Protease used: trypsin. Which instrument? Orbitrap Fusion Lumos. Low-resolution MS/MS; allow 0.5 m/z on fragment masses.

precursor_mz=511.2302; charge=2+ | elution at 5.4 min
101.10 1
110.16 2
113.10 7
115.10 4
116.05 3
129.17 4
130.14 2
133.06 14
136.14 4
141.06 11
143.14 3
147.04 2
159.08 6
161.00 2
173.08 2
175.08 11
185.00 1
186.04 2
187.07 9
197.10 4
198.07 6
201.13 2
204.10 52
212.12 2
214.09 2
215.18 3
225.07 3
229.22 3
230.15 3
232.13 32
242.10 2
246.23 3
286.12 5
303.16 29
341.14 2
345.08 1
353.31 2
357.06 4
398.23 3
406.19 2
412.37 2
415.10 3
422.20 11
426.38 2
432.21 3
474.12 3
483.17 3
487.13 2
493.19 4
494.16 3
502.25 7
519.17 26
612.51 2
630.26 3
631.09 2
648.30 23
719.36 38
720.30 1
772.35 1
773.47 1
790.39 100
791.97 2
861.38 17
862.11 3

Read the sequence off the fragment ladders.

Taking the precursor at m/z 511.2302 with its charge of 2+, we get a neutral mass of 1020.446 Da.

The y-ion series, read from the C-terminus, with a start of 19.018 (water plus a proton):
y1 175.08: +156.06 = R
y2 246.23: +71.15 = A
y3 432.21: +185.98 = W
y4 519.17: +86.96 = S
y5 648.30: +129.13 = E
y6 719.36: +71.06 = A
y7 790.39: +71.03 = A
y8 861.38: +70.99 = A
Whole peptide (MH+) minus the last y ion: 160.07 = C(+57.02)

Start at 1.007 (a proton) and follow the b series from the N-terminus:
b2 232.13: +231.12 = a gap that fits A + C(+57.02) (order open)
b3 303.16: +71.03 = A

The matching peptide is C[Carbamidomethyl]AAAESWAR; 1020.445 Da is its calculated mass.

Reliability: 0.99
Annotation:
133.06  a1
159.08  imm. W
175.08  y1
204.10  a2
214.09  b2-H2O
229.22  y2-NH3
232.13  b2
246.23  y2
303.16  b3
422.20  y8-H2O++
432.21  y3
519.17  y4
630.26  y5-H2O
648.30  y5
719.36  y6
720.30  y6 isotope
790.39  y7
861.38  y8